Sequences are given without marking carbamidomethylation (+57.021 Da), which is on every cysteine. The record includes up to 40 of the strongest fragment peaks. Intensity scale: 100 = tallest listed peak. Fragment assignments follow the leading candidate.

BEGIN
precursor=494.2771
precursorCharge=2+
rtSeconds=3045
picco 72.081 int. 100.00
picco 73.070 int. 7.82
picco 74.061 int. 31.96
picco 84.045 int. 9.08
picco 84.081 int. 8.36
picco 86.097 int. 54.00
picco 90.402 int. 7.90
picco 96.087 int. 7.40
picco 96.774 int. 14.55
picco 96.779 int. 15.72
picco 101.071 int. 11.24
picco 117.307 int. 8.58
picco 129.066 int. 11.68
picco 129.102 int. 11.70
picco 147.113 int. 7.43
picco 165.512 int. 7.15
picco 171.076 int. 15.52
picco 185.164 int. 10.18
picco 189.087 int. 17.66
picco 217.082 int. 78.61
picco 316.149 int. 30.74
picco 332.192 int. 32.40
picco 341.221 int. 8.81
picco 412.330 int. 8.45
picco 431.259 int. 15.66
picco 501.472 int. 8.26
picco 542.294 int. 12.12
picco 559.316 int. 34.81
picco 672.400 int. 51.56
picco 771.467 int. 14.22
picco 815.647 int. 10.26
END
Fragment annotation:
y1	147.113
y3	332.192
y4	431.259
y5	559.316
y6	672.400
y7	771.467
b2	217.082
b3	316.149
y1-H2O	129.102
y5-NH3	542.294
a1	74.061
a2	189.087
immonium V	72.081
immonium Q-NH3	84.045
immonium K-NH3	84.081
immonium L/I	86.097
immonium Q	101.071
Proposed sequence: TDVLQVGQK
Confidence: almost certain
Mods: none | Formula: C42H74N12O15 | Monoisotopic mass: 986.5397 Da | Mass error: -0.0 ppm | Protein: Peptidoglycan endopeptidase LytF (lytF, O07532)

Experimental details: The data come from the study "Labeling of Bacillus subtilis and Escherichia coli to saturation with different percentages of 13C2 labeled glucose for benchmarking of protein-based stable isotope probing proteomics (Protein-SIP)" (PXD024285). The study covers Escherichia coli and Bacillus subtilis subsp. subtilis 6051-HGW. Sample conditions: strain: ATCC 6051; material: cells; medium: Bacillus minimal medium with glucose; treatment: glucose-2-13C labeling; dose: 0% 13C2 glucose (natural abundance). The protease here was trypsin. Instrument used: Q Exactive Plus. Fragmentation used: HCD.